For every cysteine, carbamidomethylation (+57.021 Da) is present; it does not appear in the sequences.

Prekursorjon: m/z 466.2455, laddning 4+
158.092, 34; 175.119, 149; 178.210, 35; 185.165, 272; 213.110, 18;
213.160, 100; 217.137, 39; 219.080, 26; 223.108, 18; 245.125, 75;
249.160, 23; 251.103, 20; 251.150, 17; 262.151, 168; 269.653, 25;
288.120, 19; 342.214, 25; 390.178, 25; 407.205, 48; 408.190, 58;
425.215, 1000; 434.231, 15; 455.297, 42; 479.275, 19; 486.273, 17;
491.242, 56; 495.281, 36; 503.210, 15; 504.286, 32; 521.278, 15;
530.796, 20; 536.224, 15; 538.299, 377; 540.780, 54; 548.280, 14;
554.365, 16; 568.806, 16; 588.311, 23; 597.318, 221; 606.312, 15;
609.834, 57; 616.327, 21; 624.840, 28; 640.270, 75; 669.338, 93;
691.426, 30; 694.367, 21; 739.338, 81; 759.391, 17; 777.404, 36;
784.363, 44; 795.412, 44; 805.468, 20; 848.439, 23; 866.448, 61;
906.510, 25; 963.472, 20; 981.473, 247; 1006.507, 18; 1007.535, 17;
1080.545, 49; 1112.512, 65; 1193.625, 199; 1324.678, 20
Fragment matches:
* 158.092 = y1-NH3
* 175.119 = y1
* 185.165 = a2
* 213.110 = y3++
* 213.160 = b2
* 223.108 = internal-YS-CO
* 245.125 = y2-NH3
* 251.103 = internal-YS
* 262.151 = y2
* 269.653 = y4++
* 288.120 = internal-TAD
* 342.214 = internal-VK[+114.0429]
* 407.205 = y3-H2O
* 408.190 = y3-NH3
* 425.215 = y3
* 455.297 = b3
* 479.275 = internal-K[+114.0429]VH
* 495.281 = b9-H2O++
* 504.286 = b9++
* 521.278 = y4-NH3
* 530.796 = b10-H2O++
* 538.299 = y4
* 554.365 = b4
* 588.311 = b11-H2O++
* 597.318 = b11++
* 669.338 = y5
* 691.426 = b5
* 784.363 = y6
* 805.468 = b7
* 906.510 = b8
* 1193.625 = b11
* 1324.678 = b12
Plausible peptides:
1. LVK[+114.0429]VHGGTTADMIYSR (very high, 99%)
Mods: a diglycine remnant of ubiquitin on K3 | Theoretical neutral mass: 1860.9516 Da | Precursor mass error: +0.7 ppm | Matched intensity: 72% | Backbone bonds with an ion: 13 of 15 | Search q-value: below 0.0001 | From protein: E3 ubiquitin-protein ligase RNF213 (RNF213, Q63HN8) | Location: 2448-2463 | Organism: Homo sapiens | Measured neutral mass: 1860.953 Da

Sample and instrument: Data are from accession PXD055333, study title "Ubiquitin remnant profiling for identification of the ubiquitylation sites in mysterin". Species sampled: Homo sapiens. Sample conditions: strain: HEK293T; material: cells; genotype: mysterin wild type overexpression; extract: K-ε-GG ubiquitin remnant peptide enrichment. Protease: trypsin. The spectra come from Orbitrap Fusion Lumos, and fragmentation was by HCD.